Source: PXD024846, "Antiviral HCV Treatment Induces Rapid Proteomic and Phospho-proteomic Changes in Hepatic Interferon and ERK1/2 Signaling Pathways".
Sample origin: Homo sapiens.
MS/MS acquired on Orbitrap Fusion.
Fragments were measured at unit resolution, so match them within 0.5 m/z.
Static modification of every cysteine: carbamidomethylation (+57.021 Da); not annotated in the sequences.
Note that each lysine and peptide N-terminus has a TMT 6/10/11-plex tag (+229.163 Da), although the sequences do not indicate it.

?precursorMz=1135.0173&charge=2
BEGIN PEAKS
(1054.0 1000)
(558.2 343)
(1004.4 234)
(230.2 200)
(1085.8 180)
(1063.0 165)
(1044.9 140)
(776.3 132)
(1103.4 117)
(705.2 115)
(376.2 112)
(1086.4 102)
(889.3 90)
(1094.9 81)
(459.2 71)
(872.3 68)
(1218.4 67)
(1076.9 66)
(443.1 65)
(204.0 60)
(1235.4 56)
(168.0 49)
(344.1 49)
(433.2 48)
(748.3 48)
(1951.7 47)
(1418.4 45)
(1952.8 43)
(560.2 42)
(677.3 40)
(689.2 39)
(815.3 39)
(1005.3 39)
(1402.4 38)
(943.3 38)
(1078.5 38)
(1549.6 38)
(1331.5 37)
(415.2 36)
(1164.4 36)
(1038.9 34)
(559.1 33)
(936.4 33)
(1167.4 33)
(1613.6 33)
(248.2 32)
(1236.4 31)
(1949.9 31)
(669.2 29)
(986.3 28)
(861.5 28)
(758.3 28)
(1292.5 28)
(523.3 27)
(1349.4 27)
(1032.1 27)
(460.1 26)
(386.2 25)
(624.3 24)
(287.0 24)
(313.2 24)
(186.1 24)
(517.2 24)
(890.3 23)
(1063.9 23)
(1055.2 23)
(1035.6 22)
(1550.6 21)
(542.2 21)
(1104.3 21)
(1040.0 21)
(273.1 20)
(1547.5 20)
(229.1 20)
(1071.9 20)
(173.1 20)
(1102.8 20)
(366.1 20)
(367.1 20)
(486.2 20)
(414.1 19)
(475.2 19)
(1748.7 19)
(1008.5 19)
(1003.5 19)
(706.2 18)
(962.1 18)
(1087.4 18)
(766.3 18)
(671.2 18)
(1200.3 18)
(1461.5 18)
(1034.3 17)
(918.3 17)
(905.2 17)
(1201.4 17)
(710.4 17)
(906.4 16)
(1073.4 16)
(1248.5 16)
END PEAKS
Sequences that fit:
- GGVDFALDCAGGS[+79.9663]ETM[+15.9949]K [fairly high, 95%]
Chemical formula: C86[13C]8H152N21[15N]2O35PS2 | Calculated mass: 2268.0209 Da | Bond coverage: 15 of 16 | Protein: All-trans-retinol dehydrogenase [NAD(+)] ADH4 (ADH4, P08319)
Peak annotations: 558.2 b4, 1004.4 b8, 1085.8 parent-98^2, 776.3 b6, 705.2 b5, 376.2 y1, 889.3 b7, 443.1 b3, 1235.4 b10, 344.1 b2, 748.3 a6, 1418.4 b13-98, 677.3 a5, 1005.3 b8 M+1, 1331.5 b12-18, 415.2 a3, 1164.4 b9, 559.1 b4 M+1, 936.4 y7-98, 1167.4 y9-98, 1613.6 y13-98, 1236.4 b10 M+1, 986.3 b8-18, 861.5 a7, 758.3 b6-18, 1292.5 b11, 523.3 y2, 1349.4 b12, 624.3 y3, 287.0 b1, 890.3 b7 M+1, 706.2 b5 M+1, 1034.3 y7